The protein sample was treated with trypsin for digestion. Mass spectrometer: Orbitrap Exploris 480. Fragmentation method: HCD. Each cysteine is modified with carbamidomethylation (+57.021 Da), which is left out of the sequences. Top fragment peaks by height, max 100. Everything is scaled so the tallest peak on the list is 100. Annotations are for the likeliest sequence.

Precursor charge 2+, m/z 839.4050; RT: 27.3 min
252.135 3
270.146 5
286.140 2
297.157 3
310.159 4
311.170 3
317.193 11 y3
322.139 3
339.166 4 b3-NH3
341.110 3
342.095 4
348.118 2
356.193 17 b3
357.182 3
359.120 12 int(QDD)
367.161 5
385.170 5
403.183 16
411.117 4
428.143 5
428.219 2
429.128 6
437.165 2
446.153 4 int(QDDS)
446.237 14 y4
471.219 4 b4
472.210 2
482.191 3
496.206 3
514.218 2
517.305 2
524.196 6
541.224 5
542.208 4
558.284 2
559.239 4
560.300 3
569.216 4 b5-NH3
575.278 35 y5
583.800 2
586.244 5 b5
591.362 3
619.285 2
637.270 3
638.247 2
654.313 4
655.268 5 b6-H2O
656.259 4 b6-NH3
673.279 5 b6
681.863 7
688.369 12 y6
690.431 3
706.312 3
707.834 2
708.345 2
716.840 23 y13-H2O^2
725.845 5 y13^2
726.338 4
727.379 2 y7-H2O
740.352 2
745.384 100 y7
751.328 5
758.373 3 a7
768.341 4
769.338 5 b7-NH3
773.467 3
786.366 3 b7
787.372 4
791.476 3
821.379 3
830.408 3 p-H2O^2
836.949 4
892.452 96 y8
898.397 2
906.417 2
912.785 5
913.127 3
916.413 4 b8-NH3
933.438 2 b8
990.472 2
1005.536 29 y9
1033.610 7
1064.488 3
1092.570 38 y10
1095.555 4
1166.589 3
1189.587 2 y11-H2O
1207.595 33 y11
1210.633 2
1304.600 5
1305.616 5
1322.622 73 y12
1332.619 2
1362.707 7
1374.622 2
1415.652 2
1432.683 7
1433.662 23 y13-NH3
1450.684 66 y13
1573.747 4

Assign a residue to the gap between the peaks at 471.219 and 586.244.
Here the gap is 115.025, a match for aspartate (D) with its residue mass of 115.027.

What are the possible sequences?
NIQDDSLFGIEEAAR [very strong]

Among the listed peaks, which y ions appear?
y3, y4, y5, y6, y7, y8, y9, y10, y11, y12 and y13.

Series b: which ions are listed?
b3, b4, b5, b6, b7 and b8.

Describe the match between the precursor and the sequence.
Error in ppm: -3.1 (calculated m/z 839.4076).